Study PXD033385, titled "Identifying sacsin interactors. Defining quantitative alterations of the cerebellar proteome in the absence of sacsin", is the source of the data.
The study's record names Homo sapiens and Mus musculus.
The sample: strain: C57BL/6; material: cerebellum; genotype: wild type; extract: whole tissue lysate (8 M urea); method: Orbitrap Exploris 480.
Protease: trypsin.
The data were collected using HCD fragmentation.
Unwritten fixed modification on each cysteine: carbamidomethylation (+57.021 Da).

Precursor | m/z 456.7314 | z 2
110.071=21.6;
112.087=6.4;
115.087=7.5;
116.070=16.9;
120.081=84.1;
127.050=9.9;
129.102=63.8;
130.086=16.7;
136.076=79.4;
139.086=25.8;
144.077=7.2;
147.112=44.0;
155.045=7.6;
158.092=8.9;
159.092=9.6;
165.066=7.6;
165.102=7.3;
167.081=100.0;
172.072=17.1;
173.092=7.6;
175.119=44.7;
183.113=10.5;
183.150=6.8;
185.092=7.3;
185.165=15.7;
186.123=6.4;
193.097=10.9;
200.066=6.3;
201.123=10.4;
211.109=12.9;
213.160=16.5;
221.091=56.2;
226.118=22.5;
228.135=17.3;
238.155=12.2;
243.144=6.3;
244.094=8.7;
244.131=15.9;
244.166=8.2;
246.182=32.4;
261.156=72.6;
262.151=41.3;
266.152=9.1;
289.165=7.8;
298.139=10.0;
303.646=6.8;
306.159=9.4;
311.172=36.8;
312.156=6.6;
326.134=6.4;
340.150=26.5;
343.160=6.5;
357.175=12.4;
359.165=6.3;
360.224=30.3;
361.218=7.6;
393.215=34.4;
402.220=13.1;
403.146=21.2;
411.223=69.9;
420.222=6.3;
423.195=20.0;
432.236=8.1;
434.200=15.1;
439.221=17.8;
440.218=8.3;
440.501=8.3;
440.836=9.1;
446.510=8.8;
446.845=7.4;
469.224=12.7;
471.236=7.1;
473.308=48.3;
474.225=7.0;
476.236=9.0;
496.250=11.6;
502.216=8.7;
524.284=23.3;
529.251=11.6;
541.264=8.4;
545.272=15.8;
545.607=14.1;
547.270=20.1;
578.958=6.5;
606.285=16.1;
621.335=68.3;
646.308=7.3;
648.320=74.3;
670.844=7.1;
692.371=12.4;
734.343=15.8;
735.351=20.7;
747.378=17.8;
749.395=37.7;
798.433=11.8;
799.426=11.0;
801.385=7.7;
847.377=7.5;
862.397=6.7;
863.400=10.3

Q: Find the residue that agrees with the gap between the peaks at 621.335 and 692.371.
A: Gap of 71.036 observed, consistent with residue mass 71.037 for alanine (A).

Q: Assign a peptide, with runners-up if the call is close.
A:
* YGAPSYVR [0.99]

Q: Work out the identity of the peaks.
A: 136.076: Imm-Y, 621.335: y5, 221.091: b2, 175.119: y1, 749.395: y7, 311.172: y5^2, 524.284: y4, 692.371: y6, 193.097: a2, 158.092: y1-17, 112.087: Imm-R-17, 420.222: y3-17